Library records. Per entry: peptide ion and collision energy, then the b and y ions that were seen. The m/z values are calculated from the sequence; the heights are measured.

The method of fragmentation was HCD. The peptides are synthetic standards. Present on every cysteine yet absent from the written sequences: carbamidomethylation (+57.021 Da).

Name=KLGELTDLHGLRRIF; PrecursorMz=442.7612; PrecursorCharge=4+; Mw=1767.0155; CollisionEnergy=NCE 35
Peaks
{166.09, 100} = y1;{242.19, 3} = b2;{299.21, 1} = b3;{337.88, 4} = y8(3+);{379.21, 3} = b7(2+)
{381.24, 7} = y6(2+);{428.25, 10} = b4;{449.77, 18} = y7(2+);{506.31, 29} = y8(2+);{541.33, 7} = b5
{563.83, 33} = y9(2+);{589.33, 10} = b11(2+);{614.35, 26} = y10(2+);{670.89, 9} = y11(2+);{735.41, 2} = y12(2+)
{757.41, 3} = b7;{763.93, 6} = y13(2+)

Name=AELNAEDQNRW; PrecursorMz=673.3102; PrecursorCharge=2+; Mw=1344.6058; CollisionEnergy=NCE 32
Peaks
{201.09, 100} = b2;{205.10, 9} = y1;{314.17, 15} = b3;{361.20, 10} = y2;{428.21, 8} = b4
{475.24, 16} = y3;{499.25, 9} = b5;{516.73, 1} = y8(2+);{573.27, 1} = y9(2+);{603.30, 52} = y4
{718.33, 71} = y5;{847.37, 86} = y6;{918.41, 90} = y7;{1032.45, 92} = y8;{1141.52, 2} = b10
{1145.53, 30} = y9

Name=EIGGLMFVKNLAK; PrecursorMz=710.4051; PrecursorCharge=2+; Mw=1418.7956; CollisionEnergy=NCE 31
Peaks
{147.11, 38} = y1;{218.15, 35} = y2;{243.13, 27} = b2;{300.16, 5} = b3;{331.23, 11} = y3
{357.18, 32} = b4;{410.26, 5} = y7(2+);{445.28, 31} = y4;{470.26, 14} = b5;{475.78, 19} = y8(2+)
{532.32, 9} = y9(2+);{545.29, 2} = b10(2+);{560.83, 19} = y10(2+);{573.37, 44} = y5;{589.34, 100} = y11(2+)
{601.30, 6} = b6;{645.88, 23} = y12(2+);{672.44, 38} = y6;{748.37, 5} = b7;{819.51, 65} = y7
{847.44, 9} = b8;{950.55, 67} = y8;{975.53, 2} = b9;{1063.63, 11} = y9;{1089.58, 5} = b10
{1120.65, 10} = y10;{1177.68, 66} = y11;{1202.66, 4} = b11;{1273.70, 4} = b12

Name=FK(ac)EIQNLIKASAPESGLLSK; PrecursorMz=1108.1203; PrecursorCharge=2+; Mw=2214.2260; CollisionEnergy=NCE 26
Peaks
{147.11, 10} = y1;{234.14, 41} = y2;{318.18, 47} = b2;{347.23, 32} = y3;{447.22, 83} = b3
{517.33, 10} = y5;{560.31, 41} = b4;{604.37, 41} = y6;{802.41, 28} = b6;{830.46, 100} = y8
{885.01, 10} = y17(2+);{901.50, 34} = y9;{915.49, 53} = b7;{988.53, 52} = y10;{1028.58, 34} = b8
{1059.57, 72} = y11;{1187.66, 70} = y12;{1227.71, 14} = b10;{1300.75, 40} = y13;{1314.74, 11} = b11
{1385.78, 26} = b12

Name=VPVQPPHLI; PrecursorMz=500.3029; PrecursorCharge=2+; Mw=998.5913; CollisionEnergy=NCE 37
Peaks
{132.10, 3} = y1;{197.13, 44} = b2;{245.19, 8} = y2;{296.20, 4} = b3;{378.21, 4} = b7(2+)
{382.24, 17} = y3;{424.26, 6} = b4;{450.77, 5} = y8(2+);{479.30, 19} = y4;{521.31, 3} = b5
{576.35, 100} = y5;{618.36, 2} = b6;{704.41, 3} = y6;{755.42, 3} = b7;{803.48, 4} = y7
{900.53, 3} = y8

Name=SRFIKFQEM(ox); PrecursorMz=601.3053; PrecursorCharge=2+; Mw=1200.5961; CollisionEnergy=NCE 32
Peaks
{166.05, 63} = y1;{244.14, 16} = b2;{295.10, 28} = y2;{390.23, 9} = b6(2+);{391.21, 15} = b3
{423.15, 12} = y3;{454.26, 17} = b7(2+);{504.29, 100} = b4;{518.78, 34} = b8(2+);{570.22, 12} = y4
{632.39, 97} = b5;{779.46, 44} = b6;{811.40, 4} = y6;{907.51, 66} = b7;{958.47, 6} = y7
{1036.56, 31} = b8

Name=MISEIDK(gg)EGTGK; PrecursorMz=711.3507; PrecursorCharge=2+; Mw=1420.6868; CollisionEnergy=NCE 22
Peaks
{147.11, 4} = y1;{204.13, 8} = y2;{245.13, 43} = b2;{305.18, 4} = y3;{332.16, 12} = b3
{362.20, 13} = y4;{461.21, 19} = b4;{481.25, 3} = y8(2+);{491.25, 11} = y5;{574.29, 10} = b5
{589.29, 100} = y10(2+);{638.30, 8} = b11(2+);{645.83, 14} = y11(2+);{689.32, 12} = b6;{733.38, 20} = y6
{848.41, 49} = y7;{931.46, 10} = b7;{961.49, 29} = y8;{1060.50, 11} = b8;{1090.54, 14} = y9
{1177.57, 100} = y10;{1218.57, 5} = b10;{1275.59, 8} = b11

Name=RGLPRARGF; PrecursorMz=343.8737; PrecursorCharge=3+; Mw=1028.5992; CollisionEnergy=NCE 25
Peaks
{166.09, 16} = y1;{214.13, 32} = b2;{223.11, 10} = y2;{225.63, 2} = y4(2+);{290.69, 24} = b5(2+)
{326.21, 5} = b6(2+);{327.21, 100} = b3;{352.20, 12} = y6(2+);{379.21, 10} = y3;{404.26, 6} = b7(2+)
{408.75, 9} = y7(2+);{437.26, 85} = y8(2+);{450.25, 58} = y4;{703.40, 3} = y6

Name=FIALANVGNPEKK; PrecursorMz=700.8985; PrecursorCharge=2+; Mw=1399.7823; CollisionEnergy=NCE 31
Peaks
{147.11, 14} = y1;{261.16, 71} = b2;{332.20, 91} = b3;{443.24, 3} = y8(2+);{445.28, 14} = b4
{478.76, 4} = y9(2+);{516.32, 15} = b5;{535.30, 4} = y10(2+);{570.82, 6} = y11(2+);{615.35, 65} = y5
{672.37, 4} = y6;{771.44, 3} = y7;{885.48, 92} = y8;{956.52, 100} = y9;{1069.60, 35} = y10
{1140.64, 68} = y11